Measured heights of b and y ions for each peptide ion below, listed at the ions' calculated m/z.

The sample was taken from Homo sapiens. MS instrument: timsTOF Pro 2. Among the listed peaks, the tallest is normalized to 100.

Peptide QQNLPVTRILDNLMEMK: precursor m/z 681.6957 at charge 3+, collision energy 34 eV
'257.12','44.2' = b2
'278.15','29.3' = y2
'371.17','12.5' = b3
'407.20','30.3' = y3
'484.25','39.9' = b4
'538.24','38.9' = y4
'639.86','43.8' = b11(2+)
'682.36','43.3' = y11(2+)
'731.89','50.0' = y12(2+)
'753.43','42.8' = b13(2+)
'765.36','42.8' = y6
'780.42','100.0' = y13(2+)
'781.42','63.5' = b7
'836.96','65.4' = y14(2+)
'880.39','17.3' = y7
'893.98','82.2' = y15(2+)
'948.99','58.2' = b16(2+)
'958.01','23.1' = y16(2+)
'993.47','18.3' = y8
'1106.56','27.4' = y9

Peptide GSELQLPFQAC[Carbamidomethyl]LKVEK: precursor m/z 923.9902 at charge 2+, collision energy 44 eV
'274.10','46.4' = b3
'276.16','7.9' = y2
'387.19','50.0' = b4
'515.25','70.0' = b5
'616.40','52.9' = y5
'628.33','59.3' = b6
'725.38','42.1' = b7
'847.47','40.7' = y7
'1000.51','49.3' = b9
'1219.65','100.0' = y10
'1231.58','38.6' = b11
'1332.73','7.9' = y11
'1460.79','46.4' = y12

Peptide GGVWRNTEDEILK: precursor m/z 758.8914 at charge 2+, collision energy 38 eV
'260.20','26.5' = y2
'373.28','86.0' = y3
'502.32','35.3' = y4
'617.35','55.1' = y5
'771.39','50.0' = b7
'900.43','48.5' = b8
'961.48','37.5' = y8
'1015.46','65.4' = b9
'1144.50','100.0' = b10
'1257.59','33.8' = b11
'1370.67','29.4' = b12

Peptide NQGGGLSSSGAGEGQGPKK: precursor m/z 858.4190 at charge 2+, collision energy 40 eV
'275.21','6.6' = y2
'414.17','42.3' = b5
'527.26','100.0' = b6
'788.35','55.5' = b9
'845.37','25.5' = b10
'871.46','65.7' = y9
'928.48','73.7' = y10
'1102.48','36.5' = b13
'1102.55','44.5' = y12
'1159.50','51.1' = b14
'1189.58','40.9' = y13
'1302.66','31.4' = y14
'1416.71','19.0' = y16
'1473.73','35.0' = y17

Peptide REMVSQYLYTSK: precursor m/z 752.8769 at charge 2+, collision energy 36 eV
'335.19','44.4' = y3
'417.19','67.3' = b3
'498.26','66.0' = y4
'516.26','63.4' = b4
'603.29','42.5' = b5
'611.34','66.0' = y5
'731.35','49.0' = b6
'774.40','5.9' = y6
'894.41','39.2' = b7
'902.46','54.9' = y7
'989.49','59.5' = y8
'1007.50','85.6' = b8
'1170.56','100.0' = b9
'1271.61','71.9' = b10
'1358.64','40.5' = b11

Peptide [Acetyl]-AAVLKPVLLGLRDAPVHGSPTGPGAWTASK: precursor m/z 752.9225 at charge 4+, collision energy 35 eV
'234.14','40.6' = y2
'284.16','73.4' = b3
'305.18','75.2' = y3
'397.24','81.3' = b4
'406.23','50.9' = y4
'409.21','55.1' = y8(2+)
'525.34','22.4' = b5
'536.77','87.4' = y11(2+)
'580.29','38.8' = y12(2+)
'592.31','36.9' = y5
'663.35','41.6' = y6
'677.33','89.3' = y14(2+)
'694.93','63.6' = b13(2+)
'720.37','100.0' = y7
'721.46','24.8' = b7
'730.45','44.4' = b14(2+)
'775.39','52.8' = y16(2+)
'810.91','33.6' = y17(2+)
'817.42','27.1' = y8
'828.51','61.7' = b16(2+)
'834.54','5.6' = b8
'874.44','9.8' = y9
'897.04','42.1' = b17(2+)
'925.55','35.1' = b18(2+)
'947.63','61.7' = b9
'969.07','68.7' = b19(2+)
'975.49','37.8' = y10
'1004.65','11.7' = b10
'1031.53','38.8' = y21(2+)
'1072.54','72.0' = y11
'1144.61','32.7' = y23(2+)
'1145.16','63.6' = b23(2+)
'1159.57','29.4' = y12
'1216.60','15.9' = y13
'1242.67','36.9' = y25(2+)
'1353.65','15.4' = y14
'1656.02','28.5' = b16

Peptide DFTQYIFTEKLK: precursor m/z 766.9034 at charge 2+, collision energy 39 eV
'263.10','41.8' = b2
'364.15','65.1' = b3
'388.29','39.2' = y3
'492.21','41.4' = b4
'517.33','53.9' = y4
'618.38','55.6' = y5
'655.27','32.8' = b5
'765.45','68.1' = y6
'768.36','37.1' = b6
'878.53','100.0' = y7
'915.42','12.1' = b7
'1016.47','17.2' = b8
'1041.60','68.9' = y8
'1169.66','8.6' = y9
'1270.70','39.2' = y10
'1386.69','27.6' = b11

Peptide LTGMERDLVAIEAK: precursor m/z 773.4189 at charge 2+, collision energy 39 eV
'347.19','66.3' = y3
'460.28','98.9' = y4
'531.31','91.0' = y5
'743.47','100.0' = y7
'803.37','67.4' = b7
'1015.52','28.1' = b9
'1086.56','61.8' = b10
'1328.69','94.4' = b12
'1399.72','70.8' = b13

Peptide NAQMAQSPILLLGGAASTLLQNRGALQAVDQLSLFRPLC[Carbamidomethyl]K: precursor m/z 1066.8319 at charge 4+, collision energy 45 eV
'314.15','50.0' = b3
'445.19','70.3' = b4
'516.22','48.3' = b5
'644.28','100.0' = b6
'731.31','48.3' = b7
'894.50','50.0' = y15(2+)
'933.53','78.0' = y7
'1020.57','26.4' = y8
'1054.54','51.1' = b10
'1157.63','45.6' = y20(2+)
'1214.17','25.3' = y21(2+)
'1337.72','27.5' = b13
'1464.30','45.0' = y27(2+)
'1492.81','29.1' = y28(2+)

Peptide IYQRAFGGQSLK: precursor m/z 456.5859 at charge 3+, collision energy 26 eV
'347.23','26.4' = y3
'546.30','17.8' = y10(2+)
'589.33','24.2' = y6
'627.83','100.0' = y11(2+)
'632.35','20.3' = b5
'736.40','11.1' = y7
'1091.60','16.5' = y10
'1108.55','19.3' = b10